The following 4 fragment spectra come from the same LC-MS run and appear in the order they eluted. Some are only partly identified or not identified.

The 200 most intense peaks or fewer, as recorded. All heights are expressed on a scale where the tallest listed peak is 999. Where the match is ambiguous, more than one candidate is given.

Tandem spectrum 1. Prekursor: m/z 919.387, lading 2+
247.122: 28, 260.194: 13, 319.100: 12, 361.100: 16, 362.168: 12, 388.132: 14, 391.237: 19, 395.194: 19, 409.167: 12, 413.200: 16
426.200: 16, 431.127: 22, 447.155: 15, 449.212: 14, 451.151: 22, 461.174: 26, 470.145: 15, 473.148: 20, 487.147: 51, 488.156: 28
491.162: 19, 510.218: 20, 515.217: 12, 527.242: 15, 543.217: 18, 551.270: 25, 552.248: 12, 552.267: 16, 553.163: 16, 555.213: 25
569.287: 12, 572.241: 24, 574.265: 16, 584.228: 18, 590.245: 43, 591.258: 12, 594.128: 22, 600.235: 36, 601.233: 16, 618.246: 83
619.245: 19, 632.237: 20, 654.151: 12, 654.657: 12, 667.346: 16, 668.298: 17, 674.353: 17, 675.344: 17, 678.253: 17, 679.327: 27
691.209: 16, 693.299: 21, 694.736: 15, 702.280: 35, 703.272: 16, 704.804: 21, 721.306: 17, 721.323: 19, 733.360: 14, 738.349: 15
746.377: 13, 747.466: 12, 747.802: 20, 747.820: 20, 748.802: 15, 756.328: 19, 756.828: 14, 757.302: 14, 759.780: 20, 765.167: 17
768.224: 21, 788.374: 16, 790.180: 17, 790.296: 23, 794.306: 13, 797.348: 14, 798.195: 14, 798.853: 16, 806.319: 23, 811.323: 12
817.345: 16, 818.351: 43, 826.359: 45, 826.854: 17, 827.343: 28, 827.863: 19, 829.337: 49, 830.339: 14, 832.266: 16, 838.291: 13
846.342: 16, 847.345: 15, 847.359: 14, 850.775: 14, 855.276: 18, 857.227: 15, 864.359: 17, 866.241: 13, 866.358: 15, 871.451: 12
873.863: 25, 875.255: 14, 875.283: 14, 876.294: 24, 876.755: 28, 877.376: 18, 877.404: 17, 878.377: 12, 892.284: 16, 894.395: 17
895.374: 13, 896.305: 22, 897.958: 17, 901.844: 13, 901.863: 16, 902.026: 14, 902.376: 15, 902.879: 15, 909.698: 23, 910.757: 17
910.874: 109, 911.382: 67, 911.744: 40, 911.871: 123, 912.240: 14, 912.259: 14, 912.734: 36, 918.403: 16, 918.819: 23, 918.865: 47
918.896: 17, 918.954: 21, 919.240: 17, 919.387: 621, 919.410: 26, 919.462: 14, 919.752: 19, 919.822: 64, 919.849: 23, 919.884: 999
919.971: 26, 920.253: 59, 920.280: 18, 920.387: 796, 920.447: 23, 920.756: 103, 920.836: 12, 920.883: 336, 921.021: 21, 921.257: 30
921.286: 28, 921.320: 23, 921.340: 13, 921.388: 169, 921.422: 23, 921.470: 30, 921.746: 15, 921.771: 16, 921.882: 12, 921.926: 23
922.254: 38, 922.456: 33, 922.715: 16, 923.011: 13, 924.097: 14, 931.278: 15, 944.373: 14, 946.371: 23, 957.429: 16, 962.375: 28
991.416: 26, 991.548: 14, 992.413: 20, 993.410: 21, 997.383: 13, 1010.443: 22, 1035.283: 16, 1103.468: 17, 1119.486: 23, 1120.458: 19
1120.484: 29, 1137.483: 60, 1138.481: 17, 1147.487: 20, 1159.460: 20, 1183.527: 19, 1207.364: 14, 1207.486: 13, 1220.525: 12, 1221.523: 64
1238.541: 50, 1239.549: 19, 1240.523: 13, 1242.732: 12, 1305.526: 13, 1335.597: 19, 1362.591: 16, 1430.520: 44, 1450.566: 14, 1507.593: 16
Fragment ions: 260.194: y2, 391.237: y3, 551.270: y4, 679.327: y5, 877.404: y7, 991.416: y8, 1119.486: y9, 1220.525: y10, 826.359: y14++, 618.246: b6, 847.359: b8, 1159.460: b11, 817.345: y14-H2O++, 600.235: b6-H2O, 829.337: b8-H2O, 944.373: b9-NH3, 1430.520: b13-NH3, 910.874: precursor-NH3++, 919.387: precursor++, 601.233: b6-H2O isotope, 619.245: b6 isotope, 826.854: y14++ isotope, 830.339: b8-H2O isotope, 911.382: precursor-NH3++ isotope, 992.413: y8 isotope, 993.410: y8 2nd isotope, 1120.484: y9 isotope
Plausible peptides: {"GEGTC[+57.0215]ITQNSQ[-17.0265]QC[+57.0215]MLK": "speculative, 25%", "GEGTC[+57.0215]ITQN[-17.0265]SQQC[+57.0215]MLK": "speculative, 5%"}
These differ only in where the modification sits.

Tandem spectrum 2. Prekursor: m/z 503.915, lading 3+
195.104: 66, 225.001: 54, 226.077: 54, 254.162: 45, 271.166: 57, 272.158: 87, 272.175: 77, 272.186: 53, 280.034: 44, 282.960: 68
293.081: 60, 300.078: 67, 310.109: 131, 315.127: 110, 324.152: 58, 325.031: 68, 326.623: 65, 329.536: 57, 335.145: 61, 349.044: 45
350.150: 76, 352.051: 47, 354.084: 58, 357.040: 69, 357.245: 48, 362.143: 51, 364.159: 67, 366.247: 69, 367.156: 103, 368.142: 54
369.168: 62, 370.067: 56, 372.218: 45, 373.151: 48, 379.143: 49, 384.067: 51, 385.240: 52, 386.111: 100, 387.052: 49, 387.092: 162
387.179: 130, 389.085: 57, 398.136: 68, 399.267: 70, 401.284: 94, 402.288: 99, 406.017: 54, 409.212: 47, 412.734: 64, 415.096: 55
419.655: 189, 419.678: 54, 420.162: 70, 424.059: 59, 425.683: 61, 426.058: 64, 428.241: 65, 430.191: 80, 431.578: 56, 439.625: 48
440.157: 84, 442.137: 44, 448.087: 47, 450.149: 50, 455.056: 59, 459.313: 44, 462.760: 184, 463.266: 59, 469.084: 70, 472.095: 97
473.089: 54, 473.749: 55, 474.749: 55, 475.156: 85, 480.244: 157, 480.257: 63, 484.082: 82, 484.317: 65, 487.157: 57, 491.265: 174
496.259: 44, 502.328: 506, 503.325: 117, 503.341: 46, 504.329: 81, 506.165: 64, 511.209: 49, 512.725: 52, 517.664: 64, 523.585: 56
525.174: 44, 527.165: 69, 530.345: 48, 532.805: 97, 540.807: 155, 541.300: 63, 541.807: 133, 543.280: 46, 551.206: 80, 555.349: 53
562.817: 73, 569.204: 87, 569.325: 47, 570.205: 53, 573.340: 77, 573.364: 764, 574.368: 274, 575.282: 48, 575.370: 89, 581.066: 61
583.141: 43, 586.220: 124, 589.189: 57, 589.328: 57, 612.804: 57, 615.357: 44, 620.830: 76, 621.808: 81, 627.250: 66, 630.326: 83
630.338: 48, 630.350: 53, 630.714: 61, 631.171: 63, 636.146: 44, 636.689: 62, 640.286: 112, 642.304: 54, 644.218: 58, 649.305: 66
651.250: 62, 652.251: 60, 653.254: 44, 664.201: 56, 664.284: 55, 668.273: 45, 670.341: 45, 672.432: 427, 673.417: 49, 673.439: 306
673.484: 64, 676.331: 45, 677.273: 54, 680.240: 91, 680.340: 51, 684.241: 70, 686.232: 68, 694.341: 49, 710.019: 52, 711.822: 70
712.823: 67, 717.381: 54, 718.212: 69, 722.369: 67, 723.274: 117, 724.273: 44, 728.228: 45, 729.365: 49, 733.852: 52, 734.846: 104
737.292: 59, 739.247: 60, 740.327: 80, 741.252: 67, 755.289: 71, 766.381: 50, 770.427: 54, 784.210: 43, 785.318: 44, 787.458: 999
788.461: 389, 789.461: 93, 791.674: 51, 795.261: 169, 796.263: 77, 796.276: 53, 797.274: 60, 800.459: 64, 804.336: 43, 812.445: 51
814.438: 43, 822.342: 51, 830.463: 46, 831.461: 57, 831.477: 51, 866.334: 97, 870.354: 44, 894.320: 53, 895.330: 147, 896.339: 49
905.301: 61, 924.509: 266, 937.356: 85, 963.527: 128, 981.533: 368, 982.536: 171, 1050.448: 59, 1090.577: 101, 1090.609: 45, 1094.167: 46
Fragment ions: 401.284: y3, 573.364: y5, 672.432: y6, 787.458: y7, 924.509: y8, 462.760: y8++, 981.533: y9, 491.265: y9++, 540.807: y10++, 586.220: b6, 723.274: b7, 362.143: b7++, 419.655: b8++, 937.356: b9, 484.317: y4-H2O, 555.349: y5-H2O, 770.427: y7-NH3, 963.527: y9-H2O, 272.158: VAT internal, 310.109: GHD internal, 385.240: VATL internal, 387.179: DVAT internal, 463.266: y8++ isotope, 574.368: y5 isotope, 575.370: y5 2nd isotope, 673.439: y6 isotope, 724.273: b7 isotope, 788.461: y7 isotope, 789.461: y7 2nd isotope, 982.536: y9 isotope
Plausible peptides: {"AT[-18.0106]DC[+57.0215]VGHDVATLLR": "tentative, 55%", "ATD[-18.0106]C[+57.0215]VGHDVATLLR": "speculative, 35%"}
These differ only in where the modification sits.

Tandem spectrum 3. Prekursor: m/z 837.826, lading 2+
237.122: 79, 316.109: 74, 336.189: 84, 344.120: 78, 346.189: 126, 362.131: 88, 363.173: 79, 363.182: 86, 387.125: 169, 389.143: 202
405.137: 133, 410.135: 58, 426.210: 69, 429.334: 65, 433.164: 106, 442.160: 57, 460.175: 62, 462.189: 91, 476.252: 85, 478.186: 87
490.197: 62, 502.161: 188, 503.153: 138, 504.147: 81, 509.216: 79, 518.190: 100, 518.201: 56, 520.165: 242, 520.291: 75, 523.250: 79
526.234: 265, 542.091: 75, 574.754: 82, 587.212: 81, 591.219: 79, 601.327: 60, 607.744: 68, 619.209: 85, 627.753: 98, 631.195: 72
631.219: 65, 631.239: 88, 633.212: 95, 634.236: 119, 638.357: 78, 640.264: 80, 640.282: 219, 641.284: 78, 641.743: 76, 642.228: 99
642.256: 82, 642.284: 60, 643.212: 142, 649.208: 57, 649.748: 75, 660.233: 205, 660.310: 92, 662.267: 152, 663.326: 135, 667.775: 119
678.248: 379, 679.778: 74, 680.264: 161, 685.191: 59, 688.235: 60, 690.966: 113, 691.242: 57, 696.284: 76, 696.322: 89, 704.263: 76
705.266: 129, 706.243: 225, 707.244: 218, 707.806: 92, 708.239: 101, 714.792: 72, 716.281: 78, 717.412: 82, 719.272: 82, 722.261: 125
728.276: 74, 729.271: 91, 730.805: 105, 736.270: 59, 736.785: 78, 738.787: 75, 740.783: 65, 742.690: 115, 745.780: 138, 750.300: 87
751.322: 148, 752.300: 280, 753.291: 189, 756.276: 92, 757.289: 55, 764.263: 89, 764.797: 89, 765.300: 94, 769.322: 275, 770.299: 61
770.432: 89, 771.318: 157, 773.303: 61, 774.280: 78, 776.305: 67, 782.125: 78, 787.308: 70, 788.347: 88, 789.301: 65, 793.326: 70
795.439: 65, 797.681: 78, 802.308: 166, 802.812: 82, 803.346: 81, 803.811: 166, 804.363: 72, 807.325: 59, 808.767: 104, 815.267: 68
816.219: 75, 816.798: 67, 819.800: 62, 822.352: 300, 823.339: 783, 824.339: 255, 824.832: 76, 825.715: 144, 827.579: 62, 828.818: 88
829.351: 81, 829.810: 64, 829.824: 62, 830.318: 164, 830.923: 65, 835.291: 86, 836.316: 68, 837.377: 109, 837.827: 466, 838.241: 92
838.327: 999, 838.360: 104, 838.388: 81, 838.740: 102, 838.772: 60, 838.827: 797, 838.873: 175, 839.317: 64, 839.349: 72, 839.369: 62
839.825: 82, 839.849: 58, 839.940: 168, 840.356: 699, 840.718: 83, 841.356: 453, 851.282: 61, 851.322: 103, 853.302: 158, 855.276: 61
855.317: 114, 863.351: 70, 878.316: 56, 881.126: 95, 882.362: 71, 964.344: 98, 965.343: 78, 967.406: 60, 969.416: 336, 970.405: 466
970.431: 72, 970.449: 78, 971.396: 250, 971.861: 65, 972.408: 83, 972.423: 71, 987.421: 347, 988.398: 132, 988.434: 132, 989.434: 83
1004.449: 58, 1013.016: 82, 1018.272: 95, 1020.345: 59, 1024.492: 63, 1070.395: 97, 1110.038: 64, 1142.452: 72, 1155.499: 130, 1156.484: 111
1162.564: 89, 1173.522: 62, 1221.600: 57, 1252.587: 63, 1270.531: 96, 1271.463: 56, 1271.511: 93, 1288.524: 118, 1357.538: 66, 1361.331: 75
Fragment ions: 363.182: y3, 526.234: y4, 640.282: y5, 751.322: y6, 822.352: y7, 969.416: y8, 1155.499: y9, 1270.531: y10, 1357.538: y11, 736.785: y12++, 802.308: y13++, 405.137: b4, 520.165: b5, 706.243: b6, 853.302: b7, 509.216: y4-NH3, 728.276: y12-NH3++, 387.125: b4-H2O, 502.161: b5-H2O, 688.235: b6-H2O, 835.291: b7-H2O, 678.248: a6, 828.818: precursor-H2O++, 837.827: precursor++, 389.143: SDW internal, 460.175: AE[-18.0106]NY internal, 641.284: y5 isotope, 802.812: y13++ isotope
Plausible peptides: {"AMDSDWFAE[-18.0106]NYMGR": "tentative, 40%"}

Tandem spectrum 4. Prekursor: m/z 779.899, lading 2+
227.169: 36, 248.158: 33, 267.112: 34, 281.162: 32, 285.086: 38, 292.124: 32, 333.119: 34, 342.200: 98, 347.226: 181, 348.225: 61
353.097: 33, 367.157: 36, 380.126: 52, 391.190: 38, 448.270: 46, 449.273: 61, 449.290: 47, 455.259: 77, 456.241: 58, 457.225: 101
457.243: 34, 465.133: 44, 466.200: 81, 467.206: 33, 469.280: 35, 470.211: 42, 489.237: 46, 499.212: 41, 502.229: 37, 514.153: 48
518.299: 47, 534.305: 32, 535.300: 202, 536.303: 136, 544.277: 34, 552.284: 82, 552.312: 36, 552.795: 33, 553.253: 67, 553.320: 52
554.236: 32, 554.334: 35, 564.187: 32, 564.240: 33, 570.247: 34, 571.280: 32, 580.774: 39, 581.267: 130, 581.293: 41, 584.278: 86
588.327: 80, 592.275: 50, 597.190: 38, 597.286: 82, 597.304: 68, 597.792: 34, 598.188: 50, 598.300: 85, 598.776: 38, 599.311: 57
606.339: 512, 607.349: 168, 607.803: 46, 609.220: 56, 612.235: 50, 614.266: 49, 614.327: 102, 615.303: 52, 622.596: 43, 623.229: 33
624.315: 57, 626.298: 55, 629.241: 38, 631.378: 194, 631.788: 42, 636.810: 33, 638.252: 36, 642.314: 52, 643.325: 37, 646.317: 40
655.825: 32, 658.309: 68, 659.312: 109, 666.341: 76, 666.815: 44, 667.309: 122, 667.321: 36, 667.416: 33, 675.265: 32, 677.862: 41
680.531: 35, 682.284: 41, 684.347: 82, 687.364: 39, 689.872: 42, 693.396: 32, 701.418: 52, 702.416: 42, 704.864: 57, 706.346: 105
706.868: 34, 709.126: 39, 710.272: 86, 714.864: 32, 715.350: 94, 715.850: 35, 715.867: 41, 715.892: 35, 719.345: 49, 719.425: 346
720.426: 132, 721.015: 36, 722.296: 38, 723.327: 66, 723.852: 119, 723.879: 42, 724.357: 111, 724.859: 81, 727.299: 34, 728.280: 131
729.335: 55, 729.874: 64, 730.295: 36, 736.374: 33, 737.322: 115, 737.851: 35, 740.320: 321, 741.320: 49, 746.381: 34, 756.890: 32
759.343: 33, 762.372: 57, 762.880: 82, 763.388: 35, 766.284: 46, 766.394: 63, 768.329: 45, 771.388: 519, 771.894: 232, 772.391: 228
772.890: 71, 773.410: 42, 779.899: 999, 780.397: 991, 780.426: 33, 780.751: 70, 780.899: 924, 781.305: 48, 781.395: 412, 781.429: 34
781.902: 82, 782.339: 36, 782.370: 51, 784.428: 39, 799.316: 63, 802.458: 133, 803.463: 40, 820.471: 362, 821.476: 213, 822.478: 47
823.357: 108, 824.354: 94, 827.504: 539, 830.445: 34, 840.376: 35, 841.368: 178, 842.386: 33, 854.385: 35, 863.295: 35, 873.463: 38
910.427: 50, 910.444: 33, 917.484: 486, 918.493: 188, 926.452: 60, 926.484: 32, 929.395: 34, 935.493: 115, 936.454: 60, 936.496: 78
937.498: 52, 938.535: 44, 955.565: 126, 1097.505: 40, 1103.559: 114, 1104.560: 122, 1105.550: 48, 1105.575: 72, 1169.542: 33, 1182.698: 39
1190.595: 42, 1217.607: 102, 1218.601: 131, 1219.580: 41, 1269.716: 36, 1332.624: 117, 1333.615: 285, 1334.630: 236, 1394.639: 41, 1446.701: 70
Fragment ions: 347.226: y3, 448.270: y4, 535.300: y5, 606.339: y6, 719.425: y7, 820.471: y8, 917.484: y9, 1103.559: y10, 552.284: y10++, 1217.607: y11, 1332.624: y12, 666.815: y12++, 227.169: b2, 342.200: b3, 456.241: b4, 642.314: b5, 840.376: b7, 588.327: y6-H2O, 701.418: y7-H2O, 802.458: y8-H2O, 658.309: y12-NH3++, 624.315: b5-H2O, 722.296: b6-NH3, 823.357: b7-NH3, 936.454: b8-NH3, 614.327: a5, 771.388: precursor-NH3++, 779.899: precursor++, 457.243: b4 isotope, 536.303: y5 isotope, 667.321: y12++ isotope, 702.416: y7-H2O isotope, 720.426: y7 isotope, 771.894: precursor-NH3++ isotope, 772.391: precursor-NH3++ 2nd isotope, 772.890: precursor-NH3++ 3rd isotope, 780.397: precursor++ isotope, 780.899: precursor++ 2nd isotope, 781.395: precursor++ 3rd isotope, 803.463: y8-H2O isotope, 821.476: y8 isotope, 822.478: y8 2nd isotope, 824.354: b7-NH3 isotope, 918.493: y9 isotope, 1104.560: y10 isotope, 1218.601: y11 isotope
Plausible peptides: {"LLDNWD[-18.0106]TLASTLSK": "fair, 75%", "LLDNWDT[-18.0106]LASTLSK": "speculative, 15%"}
These differ only in where the modification sits.

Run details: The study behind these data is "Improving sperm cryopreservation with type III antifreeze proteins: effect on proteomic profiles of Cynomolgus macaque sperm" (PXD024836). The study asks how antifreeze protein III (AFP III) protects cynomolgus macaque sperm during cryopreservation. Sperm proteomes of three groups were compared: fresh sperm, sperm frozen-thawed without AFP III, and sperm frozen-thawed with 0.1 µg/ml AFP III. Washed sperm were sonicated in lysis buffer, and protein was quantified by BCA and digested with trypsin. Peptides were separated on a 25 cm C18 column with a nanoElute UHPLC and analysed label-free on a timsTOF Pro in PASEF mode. Experimental condition: organism: Macaca fascicularis; material: sperm. The digest was prepared with trypsin. The mass spectrometer used for acquisition was timsTOF Pro.